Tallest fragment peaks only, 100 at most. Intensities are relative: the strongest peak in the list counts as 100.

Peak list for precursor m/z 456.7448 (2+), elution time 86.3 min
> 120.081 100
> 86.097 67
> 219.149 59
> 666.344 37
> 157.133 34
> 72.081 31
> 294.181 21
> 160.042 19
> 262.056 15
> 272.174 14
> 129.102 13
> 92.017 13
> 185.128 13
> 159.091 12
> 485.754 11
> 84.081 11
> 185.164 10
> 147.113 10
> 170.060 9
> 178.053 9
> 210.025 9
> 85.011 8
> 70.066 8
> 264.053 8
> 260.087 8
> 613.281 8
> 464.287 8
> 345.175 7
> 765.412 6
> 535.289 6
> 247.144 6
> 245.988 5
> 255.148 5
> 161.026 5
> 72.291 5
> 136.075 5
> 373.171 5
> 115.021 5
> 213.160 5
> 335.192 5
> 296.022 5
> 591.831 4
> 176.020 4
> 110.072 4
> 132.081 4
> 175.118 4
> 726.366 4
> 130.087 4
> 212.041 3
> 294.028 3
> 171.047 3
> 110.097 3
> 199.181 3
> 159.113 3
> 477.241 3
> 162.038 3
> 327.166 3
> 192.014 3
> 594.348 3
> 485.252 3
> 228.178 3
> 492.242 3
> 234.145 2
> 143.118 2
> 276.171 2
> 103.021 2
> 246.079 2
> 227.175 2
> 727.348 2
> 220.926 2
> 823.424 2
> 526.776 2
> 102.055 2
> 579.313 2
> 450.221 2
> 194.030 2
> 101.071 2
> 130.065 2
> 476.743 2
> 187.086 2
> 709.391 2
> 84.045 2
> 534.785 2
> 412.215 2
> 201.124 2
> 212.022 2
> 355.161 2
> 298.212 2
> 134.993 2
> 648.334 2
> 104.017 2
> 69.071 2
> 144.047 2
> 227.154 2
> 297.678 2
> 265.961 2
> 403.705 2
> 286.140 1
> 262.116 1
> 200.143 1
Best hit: FVSDGIFK (high, 99%)
Modified residues: none
Formula: C44H65N9O12
Precursor error: -0.2 ppm
Explained intensity: 50%
Bond coverage: 6 of 7
Precursor neutral mass: 911.475 Da
Order taken from the database: G5-I6
Labelled peaks: Imm-V at 72.081; Imm-K-NH3 at 84.081; Imm-L/I at 86.097; Imm-F at 120.081; y1-H2O at 129.102; y1-NH3 at 130.087; y1 at 147.113; a2 at 219.149; b2 at 247.144; internal SDG at 260.087; y2-H2O at 276.171; internal DGI at 286.140; y2 at 294.181; internal SDGI at 373.171; y4 at 464.287; y5 at 579.313; y6-H2O at 648.334; y6 at 666.344; y7 at 765.412

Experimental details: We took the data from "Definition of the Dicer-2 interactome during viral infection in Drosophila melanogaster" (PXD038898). Species: Drosophila melanogaster. Experimental condition: material: whole adult flies; extract: anti-GFP immunoprecipitate. The peptides come from proteins digested with trypsin. Analysis was carried out on Q Exactive.